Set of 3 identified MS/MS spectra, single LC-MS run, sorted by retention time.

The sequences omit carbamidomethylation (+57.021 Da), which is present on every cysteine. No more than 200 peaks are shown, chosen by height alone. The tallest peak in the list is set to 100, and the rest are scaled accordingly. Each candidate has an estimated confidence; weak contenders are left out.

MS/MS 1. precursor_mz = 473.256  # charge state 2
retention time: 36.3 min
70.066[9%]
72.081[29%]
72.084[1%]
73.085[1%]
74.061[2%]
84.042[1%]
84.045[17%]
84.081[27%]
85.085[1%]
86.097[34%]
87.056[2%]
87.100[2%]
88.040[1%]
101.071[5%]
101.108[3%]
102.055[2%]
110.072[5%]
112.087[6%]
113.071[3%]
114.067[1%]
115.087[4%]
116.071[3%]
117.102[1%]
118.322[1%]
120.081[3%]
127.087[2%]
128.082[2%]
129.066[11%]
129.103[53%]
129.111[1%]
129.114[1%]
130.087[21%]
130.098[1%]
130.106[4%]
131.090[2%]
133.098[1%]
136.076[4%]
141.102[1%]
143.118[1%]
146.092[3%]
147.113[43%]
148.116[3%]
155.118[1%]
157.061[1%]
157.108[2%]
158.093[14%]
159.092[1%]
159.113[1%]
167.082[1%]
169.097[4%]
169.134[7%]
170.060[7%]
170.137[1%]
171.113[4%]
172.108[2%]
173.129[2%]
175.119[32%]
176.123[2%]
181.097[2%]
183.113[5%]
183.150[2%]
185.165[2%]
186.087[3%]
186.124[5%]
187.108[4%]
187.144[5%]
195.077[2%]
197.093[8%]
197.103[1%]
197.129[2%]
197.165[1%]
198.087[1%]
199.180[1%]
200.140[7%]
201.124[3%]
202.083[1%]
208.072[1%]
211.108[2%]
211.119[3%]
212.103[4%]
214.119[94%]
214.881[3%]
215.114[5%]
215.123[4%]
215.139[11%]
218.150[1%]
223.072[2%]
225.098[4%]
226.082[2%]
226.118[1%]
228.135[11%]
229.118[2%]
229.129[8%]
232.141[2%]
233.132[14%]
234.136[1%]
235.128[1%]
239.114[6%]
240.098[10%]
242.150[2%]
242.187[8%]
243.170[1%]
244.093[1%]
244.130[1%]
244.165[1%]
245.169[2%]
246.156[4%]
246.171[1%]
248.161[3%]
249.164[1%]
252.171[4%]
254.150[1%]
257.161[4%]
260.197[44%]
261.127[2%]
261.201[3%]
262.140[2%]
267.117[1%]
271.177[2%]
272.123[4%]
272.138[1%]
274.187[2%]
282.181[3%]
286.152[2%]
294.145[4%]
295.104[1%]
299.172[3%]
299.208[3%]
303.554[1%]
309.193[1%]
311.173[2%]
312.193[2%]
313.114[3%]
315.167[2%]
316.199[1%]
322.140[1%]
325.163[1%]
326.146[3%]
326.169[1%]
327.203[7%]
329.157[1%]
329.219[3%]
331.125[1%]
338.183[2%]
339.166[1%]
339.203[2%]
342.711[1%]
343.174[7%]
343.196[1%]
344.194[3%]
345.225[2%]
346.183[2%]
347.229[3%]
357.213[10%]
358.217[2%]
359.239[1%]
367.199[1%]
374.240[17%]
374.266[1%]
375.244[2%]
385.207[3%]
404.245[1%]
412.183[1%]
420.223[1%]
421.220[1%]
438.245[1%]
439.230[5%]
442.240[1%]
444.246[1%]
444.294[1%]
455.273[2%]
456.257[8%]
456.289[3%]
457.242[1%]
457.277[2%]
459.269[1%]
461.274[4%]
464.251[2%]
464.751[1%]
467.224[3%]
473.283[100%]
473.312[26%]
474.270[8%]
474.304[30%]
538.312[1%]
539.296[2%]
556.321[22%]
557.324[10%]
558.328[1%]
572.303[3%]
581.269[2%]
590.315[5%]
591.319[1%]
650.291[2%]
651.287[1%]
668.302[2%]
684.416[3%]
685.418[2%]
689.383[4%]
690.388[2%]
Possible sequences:
1) QQVENSLK (confidence 0.95)
Annotated peaks: 72.081 is V immonium | 73.085 is V immonium+i | 84.045 is E-H2O immonium | 84.081 is K-NH3 immonium | 85.085 is K-NH3 immonium+i | 86.097 is L/I immonium | 87.056 is N immonium | 87.100 is L/I immonium+i | 101.071 is a1 | 101.108 is K immonium | 102.055 is E immonium | 129.103 is y1-H2O | 130.087 is y1-NH3 | 131.090 is y1-NH3+i | 147.113 is y1 | 148.116 is y1+i | 229.129 is a2 | 239.114 is b2-H2O | 240.098 is b2-NH3 | 242.187 is y2-H2O | 243.170 is y2-NH3 | 260.197 is y2 | 261.201 is y2+i | 313.114 is int ENS-H2O | 315.167 is int NSL | 329.219 is y3-H2O | 331.125 is int ENS | 338.183 is b3-H2O | 339.166 is b3-NH3 | 347.229 is y3 | 444.246 is y4-NH3 | 461.274 is y4 | 464.251 is prec-H2O²⁺ | 464.751 is prec-H2O²⁺+i | 467.224 is b4-H2O | 572.303 is y5-H2O | 581.269 is b5-H2O | 590.315 is y5 | 591.319 is y5+i | 668.302 is b6-H2O | 689.383 is y6 | 690.388 is y6+i

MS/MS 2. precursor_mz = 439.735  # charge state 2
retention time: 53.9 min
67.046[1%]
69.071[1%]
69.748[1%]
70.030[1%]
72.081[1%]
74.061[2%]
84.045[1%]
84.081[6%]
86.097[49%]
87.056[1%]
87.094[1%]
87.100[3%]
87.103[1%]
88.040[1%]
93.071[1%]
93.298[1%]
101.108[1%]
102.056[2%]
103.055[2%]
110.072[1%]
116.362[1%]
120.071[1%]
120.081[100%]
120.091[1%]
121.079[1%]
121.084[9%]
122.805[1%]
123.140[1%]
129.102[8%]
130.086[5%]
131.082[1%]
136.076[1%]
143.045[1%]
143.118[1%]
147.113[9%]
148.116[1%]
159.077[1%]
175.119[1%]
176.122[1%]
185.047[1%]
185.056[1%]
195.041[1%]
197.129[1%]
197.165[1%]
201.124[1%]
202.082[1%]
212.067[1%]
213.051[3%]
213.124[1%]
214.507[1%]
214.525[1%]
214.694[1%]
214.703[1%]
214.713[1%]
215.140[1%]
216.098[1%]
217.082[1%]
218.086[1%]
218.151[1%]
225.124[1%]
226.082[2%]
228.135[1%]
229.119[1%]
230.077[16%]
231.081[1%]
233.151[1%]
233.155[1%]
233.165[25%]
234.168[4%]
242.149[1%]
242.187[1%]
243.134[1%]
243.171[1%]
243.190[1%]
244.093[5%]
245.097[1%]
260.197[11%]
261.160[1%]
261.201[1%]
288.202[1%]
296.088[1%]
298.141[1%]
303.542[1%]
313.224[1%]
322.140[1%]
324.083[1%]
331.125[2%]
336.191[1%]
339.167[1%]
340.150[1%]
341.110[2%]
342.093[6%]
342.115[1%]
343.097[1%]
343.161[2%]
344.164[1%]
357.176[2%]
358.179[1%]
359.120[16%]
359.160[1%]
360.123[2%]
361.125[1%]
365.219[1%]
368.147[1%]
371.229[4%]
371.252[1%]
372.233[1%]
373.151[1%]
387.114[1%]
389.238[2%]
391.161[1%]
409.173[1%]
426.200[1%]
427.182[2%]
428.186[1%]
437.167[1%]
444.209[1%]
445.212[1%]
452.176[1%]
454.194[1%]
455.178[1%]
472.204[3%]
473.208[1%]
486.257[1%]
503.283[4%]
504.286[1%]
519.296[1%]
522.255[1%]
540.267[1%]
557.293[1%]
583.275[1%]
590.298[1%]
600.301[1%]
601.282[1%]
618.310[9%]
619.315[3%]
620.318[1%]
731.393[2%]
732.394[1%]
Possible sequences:
1) FIDNELK (confidence 0.95)
Annotated peaks: 84.045 is E-H2O immonium | 84.081 is K-NH3 immonium | 86.097 is L/I immonium | 87.056 is N immonium | 87.100 is L/I immonium+i | 88.040 is D immonium | 101.108 is K immonium | 102.056 is E immonium | 120.081 is F immonium | 121.084 is F immonium+i | 129.102 is y1-H2O | 130.086 is y1-NH3 | 147.113 is y1 | 148.116 is y1+i | 201.124 is int ID-CO | 202.082 is int DN-CO | 215.140 is int EL-CO | 216.098 is int NE-CO | 225.124 is int EL-H2O | 226.082 is int NE-H2O | 229.119 is int ID | 230.077 is int DN | 231.081 is int DN+i | 233.165 is a2 | 234.168 is a2+i | 242.187 is y2-H2O | 243.134 is int EL | 243.171 is y2-NH3 | 243.190 is y2-H2O+i | 244.093 is int NE | 245.097 is int NE+i | 260.197 is y2 | 261.160 is b2 | 261.201 is y2+i | 339.167 is int NEL-H2O | 341.110 is int DNE-H2O | 342.115 is int DNE-H2O+i | 343.161 is int IDN | 344.164 is int IDN+i | 357.176 is int NEL | 358.179 is int NEL+i | 359.120 is int DNE | 360.123 is int DNE+i | 361.125 is int DNE+2i | 371.229 is y3-H2O | 372.233 is y3-H2O+i | 389.238 is y3 | 472.204 is int IDNE | 473.208 is int IDNE+i | 486.257 is y4-NH3 | 503.283 is y4 | 504.286 is y4+i | 600.301 is y5-H2O | 601.282 is y5-NH3 | 618.310 is y5 | 619.315 is y5+i | 620.318 is y5+2i | 731.393 is y6 | 732.394 is y6+i

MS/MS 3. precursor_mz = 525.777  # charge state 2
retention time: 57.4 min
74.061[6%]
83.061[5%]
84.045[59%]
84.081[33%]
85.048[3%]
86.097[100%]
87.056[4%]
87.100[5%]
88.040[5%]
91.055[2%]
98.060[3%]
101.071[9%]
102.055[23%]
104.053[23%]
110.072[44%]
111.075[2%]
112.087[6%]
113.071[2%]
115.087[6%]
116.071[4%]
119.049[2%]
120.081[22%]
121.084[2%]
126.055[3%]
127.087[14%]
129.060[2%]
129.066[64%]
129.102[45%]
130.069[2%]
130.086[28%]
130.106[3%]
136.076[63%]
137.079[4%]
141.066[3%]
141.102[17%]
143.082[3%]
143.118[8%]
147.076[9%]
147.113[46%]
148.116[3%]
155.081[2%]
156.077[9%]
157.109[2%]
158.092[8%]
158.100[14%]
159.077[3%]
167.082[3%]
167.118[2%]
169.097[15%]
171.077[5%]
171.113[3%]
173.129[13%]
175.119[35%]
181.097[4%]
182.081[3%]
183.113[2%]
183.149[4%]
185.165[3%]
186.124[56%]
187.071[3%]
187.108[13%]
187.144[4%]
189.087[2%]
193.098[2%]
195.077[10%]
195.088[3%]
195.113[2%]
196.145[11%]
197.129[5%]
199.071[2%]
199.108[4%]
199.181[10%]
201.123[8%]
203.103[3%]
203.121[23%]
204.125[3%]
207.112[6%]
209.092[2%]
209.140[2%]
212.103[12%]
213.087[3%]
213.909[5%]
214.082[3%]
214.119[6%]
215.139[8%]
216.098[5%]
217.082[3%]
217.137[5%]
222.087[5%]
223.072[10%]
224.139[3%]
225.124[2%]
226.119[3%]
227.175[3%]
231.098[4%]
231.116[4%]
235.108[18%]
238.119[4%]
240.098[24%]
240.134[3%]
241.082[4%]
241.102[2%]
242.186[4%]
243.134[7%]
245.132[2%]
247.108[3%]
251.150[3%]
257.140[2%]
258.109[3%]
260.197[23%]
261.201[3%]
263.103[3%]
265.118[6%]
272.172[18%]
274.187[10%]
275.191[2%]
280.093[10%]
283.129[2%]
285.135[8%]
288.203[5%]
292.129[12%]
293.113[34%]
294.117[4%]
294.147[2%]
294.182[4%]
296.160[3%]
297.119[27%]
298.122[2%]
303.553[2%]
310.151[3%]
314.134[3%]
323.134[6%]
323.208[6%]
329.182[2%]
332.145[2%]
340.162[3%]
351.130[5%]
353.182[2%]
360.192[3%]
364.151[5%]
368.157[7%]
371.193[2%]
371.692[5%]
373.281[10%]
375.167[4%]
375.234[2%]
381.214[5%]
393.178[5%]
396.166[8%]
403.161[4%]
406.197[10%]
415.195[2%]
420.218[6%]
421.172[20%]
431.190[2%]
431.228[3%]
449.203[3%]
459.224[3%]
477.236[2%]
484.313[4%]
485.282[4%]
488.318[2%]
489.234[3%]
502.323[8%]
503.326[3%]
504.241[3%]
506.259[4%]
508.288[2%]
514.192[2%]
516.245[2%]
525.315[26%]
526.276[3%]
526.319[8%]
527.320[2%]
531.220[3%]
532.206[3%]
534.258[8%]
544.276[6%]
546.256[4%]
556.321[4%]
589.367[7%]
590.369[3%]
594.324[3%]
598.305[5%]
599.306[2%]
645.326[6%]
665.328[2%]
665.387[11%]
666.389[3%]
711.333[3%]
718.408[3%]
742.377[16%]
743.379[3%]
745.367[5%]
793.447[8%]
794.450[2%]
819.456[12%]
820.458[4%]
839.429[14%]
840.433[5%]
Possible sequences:
1) EQGAYEIIK (confidence 0.95)
Annotated peaks: 84.045 is E-H2O immonium | 84.081 is K-NH3 immonium | 85.048 is E-H2O immonium+i | 86.097 is L/I immonium | 87.100 is L/I immonium+i | 101.071 is Q immonium | 102.055 is a1 | 129.102 is y1-H2O | 130.086 is y1-NH3 | 130.106 is y1-H2O+i | 136.076 is Y immonium | 137.079 is Y immonium+i | 147.113 is y1 | 148.116 is y1+i | 240.098 is b2-H2O | 241.082 is b2-NH3 | 241.102 is b2-H2O+i | 242.186 is y2-H2O | 258.109 is b2 | 260.197 is y2 | 261.201 is y2+i | 292.129 is int GAY | 297.119 is b3-H2O | 298.122 is b3-H2O+i | 364.151 is int AYE | 368.157 is b4-H2O | 373.281 is y3 | 406.197 is int YEI | 421.172 is int GAYE | 477.236 is int AYEI | 484.313 is y4-H2O | 502.323 is y4 | 503.326 is y4+i | 531.220 is b5-H2O | 532.206 is b5-NH3 | 665.387 is y5 | 666.389 is y5+i | 718.408 is y6-H2O | 793.447 is y7 | 794.450 is y7+i
Apparently also in the isolation window: NVPPTYSFK, 2+, precursor 526.78. Ions: 214.119 is b2 | 294.182 is y2 | 381.214 is y3 | 544.276 is y4 | 645.326 is y5 | 742.377 is y6 | 839.429 is y7

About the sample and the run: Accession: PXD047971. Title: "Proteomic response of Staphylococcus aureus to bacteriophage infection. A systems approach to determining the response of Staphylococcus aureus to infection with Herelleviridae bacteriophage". The sample originates from Staphylococcus aureus. Peptides were generated by digestion with trypsin. Mass spectrometer: Q Exactive HF.